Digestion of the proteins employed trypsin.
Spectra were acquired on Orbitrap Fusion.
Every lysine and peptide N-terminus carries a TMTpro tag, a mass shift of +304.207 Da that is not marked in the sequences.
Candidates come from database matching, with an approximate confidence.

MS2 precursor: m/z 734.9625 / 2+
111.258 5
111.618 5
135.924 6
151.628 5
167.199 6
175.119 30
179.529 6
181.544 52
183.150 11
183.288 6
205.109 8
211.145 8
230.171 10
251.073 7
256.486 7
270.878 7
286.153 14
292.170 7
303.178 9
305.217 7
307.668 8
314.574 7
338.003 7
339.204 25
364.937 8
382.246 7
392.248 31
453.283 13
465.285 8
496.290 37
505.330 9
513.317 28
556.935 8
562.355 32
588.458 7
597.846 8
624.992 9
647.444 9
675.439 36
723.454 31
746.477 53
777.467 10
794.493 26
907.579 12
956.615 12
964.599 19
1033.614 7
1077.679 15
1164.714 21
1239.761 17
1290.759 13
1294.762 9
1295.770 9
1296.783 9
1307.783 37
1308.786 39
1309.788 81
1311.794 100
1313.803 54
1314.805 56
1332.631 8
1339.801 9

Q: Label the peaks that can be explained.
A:
m/z 175.12: y1 +R
m/z 303.18: y2 +Q
m/z 513.32: y4 +PL
m/z 723.45: y6 +PL
m/z 794.49: y7 +A
m/z 907.58: y8 +I
m/z 964.60: y9 +G
m/z 1077.68: y10 +L
m/z 392.25: b1 +S
m/z 505.33: b2 +L
m/z 562.36: b3 +G
m/z 675.44: b4 +I
m/z 746.48: b5 +A
m/z 956.62: b7 +PL
m/z 286.15: y2-NH3
m/z 496.29: y4-NH3
m/z 777.47: y7-NH3
m/z 647.44: a4
m/z 339.20: internal-PLQ
m/z 305.22: whole tag

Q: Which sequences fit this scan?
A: {"SLGIAPLPLQR": "99%"}

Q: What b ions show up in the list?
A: b1, b2, b3, b4, b5 and b7.